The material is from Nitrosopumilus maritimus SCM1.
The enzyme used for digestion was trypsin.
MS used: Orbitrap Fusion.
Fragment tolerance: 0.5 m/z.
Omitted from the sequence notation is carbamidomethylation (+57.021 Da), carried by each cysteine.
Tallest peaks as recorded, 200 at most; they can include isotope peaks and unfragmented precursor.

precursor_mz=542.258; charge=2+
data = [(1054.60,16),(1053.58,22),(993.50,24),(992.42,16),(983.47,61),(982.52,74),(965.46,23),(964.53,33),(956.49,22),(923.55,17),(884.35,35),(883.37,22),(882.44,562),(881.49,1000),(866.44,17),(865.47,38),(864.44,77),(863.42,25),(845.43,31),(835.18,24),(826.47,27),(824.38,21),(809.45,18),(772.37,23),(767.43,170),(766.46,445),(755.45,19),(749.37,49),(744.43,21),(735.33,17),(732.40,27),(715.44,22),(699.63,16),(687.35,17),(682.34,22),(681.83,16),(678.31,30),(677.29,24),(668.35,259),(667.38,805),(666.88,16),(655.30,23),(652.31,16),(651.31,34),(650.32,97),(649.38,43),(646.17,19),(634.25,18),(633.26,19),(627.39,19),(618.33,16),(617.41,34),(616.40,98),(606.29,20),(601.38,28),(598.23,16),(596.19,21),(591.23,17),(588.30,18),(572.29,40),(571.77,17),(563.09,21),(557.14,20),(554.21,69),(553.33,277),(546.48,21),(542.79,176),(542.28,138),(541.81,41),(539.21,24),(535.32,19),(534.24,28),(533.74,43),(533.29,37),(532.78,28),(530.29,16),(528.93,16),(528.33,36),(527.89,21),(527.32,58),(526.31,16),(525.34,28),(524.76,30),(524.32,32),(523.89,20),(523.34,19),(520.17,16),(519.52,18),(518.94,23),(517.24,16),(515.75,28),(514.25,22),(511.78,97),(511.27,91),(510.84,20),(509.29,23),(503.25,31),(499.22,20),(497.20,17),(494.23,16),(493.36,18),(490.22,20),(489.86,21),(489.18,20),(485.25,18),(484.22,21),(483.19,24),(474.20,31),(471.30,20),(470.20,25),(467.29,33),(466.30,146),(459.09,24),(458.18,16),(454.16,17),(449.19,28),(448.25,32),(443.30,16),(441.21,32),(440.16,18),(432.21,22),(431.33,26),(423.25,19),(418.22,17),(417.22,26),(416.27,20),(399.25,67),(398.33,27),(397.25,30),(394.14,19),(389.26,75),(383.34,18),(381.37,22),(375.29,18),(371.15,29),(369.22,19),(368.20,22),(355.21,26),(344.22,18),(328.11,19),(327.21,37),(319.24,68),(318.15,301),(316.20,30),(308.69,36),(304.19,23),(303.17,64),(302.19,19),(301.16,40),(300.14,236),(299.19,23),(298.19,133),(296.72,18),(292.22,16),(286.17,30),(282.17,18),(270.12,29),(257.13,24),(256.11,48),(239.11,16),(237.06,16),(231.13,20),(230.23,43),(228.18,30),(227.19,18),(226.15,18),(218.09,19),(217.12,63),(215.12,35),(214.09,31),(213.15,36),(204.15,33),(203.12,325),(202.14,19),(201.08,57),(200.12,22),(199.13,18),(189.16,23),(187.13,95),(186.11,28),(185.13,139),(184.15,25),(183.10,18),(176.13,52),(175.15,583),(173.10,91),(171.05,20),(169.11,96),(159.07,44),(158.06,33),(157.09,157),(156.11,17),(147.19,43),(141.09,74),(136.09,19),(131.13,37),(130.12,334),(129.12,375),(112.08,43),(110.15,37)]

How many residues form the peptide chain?
9 residues.

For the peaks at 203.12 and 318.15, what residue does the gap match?
The spacing comes out at 115.03. That corresponds to aspartate (D), residue mass 115.03.

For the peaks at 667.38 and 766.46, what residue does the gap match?
The residue mass of valine (V) is 99.07, which matches the gap of 99.08.

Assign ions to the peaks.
[(157.09, "y1-H2O"), (175.15, "y1 or a2"), (185.13, "b2-H2O"), (203.12, "b2"), (286.17, "y2-NH3"), (300.14, "b3-H2O"), (303.17, "y2"), (318.15, "b3"), (399.25, "b4-H2O"), (417.22, "b4"), (448.25, "y3-H2O"), (466.30, "y3"), (467.29, "y3 iso1"), (514.25, "b5-NH3"), (553.33, "y4"), (554.21, "y4 iso1"), (649.38, "y5-H2O"), (650.32, "y5-NH3"), (651.31, "y5-NH3 iso1"), (667.38, "y5"), (668.35, "y5 iso1"), (749.37, "y6-NH3"), (766.46, "y6"), (767.43, "y6 iso1"), (863.42, "y7-H2O"), (864.44, "y7-NH3"), (865.47, "y7-NH3 iso1"), (881.49, "y7"), (882.44, "y7 iso1"), (964.53, "y8-H2O"), (982.52, "y8")]

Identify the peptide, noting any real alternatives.
TTDVNSYQR
Confidence: high, 99%

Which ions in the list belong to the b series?
b2, b3 and b4.